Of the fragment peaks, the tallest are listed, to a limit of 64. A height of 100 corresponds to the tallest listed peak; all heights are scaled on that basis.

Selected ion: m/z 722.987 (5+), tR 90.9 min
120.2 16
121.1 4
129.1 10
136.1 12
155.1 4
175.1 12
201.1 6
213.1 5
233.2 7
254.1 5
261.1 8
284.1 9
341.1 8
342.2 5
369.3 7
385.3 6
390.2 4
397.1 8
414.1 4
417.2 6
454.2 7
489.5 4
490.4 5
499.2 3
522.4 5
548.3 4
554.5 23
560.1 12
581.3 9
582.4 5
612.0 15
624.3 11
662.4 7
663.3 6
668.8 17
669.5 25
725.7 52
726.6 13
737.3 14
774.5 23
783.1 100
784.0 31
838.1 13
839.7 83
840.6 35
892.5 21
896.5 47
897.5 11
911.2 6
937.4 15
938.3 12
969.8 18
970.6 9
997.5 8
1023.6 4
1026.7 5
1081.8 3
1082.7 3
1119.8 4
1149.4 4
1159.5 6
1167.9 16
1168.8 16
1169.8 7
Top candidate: YPGVMNFQPDKPGEIFLLDLNDEKLRPVPLR
P(correct): 0.99
Other candidates: none in contention
PTMs: none; Theoretical neutral mass: 3609.9018 Da; Share of listed intensity explained: 57%; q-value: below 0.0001; Stretches of unproven order: Y1-P2, G3-V4, F7-Q8, P9-D10, P12-I15, L20-N21, E23-L25, P27-V28, P29-L30
Fragment matches:
120.2 16 F immonium
121.1 4 none
129.1 10 none
136.1 12 Y immonium
155.1 4 none
175.1 12 y1
201.1 6 none
213.1 5 none
233.2 7 a2
254.1 5 none
261.1 8 b2
284.1 9 none
341.1 8 none
342.2 5 none
369.3 7 y6^2
385.3 6 y3
390.2 4 none
397.1 8 none
414.1 4 none
417.2 6 b4
454.2 7 none
489.5 4 none
490.4 5 none
499.2 3 none
522.4 5 none
548.3 4 b5
554.5 23 y9^2
560.1 12 none
581.3 9 y5
582.4 5 none
612.0 15 y10^2
624.3 11 none
662.4 7 b6
663.3 6 none
668.8 17 none
669.5 25 none
725.7 52 y12^2
726.6 13 none
737.3 14 y6
774.5 23 none
783.1 100 y13^2
784.0 31 none
838.1 13 none
839.7 83 y14^2
840.6 35 none
892.5 21 y23^3
896.5 47 y15^2
897.5 11 none
911.2 6 b16^2
937.4 15 b8
938.3 12 none
969.8 18 y16^2
970.6 9 none
997.5 8 none
1023.6 4 none
1026.7 5 none
1081.8 3 none
1082.7 3 none
1119.8 4 none
1149.4 4 b10
1159.5 6 none
1167.9 16 y20^2
1168.8 16 none
1169.8 7 none

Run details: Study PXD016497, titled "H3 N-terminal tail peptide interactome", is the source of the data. This sample is of Xenopus laevis origin. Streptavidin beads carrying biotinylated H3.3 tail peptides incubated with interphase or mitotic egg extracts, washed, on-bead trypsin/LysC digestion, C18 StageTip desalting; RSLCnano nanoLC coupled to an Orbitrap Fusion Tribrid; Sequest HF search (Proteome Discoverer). Digested with trypsin. The method of fragmentation was HCD. Fragment m/z values are accurate only to about 0.5.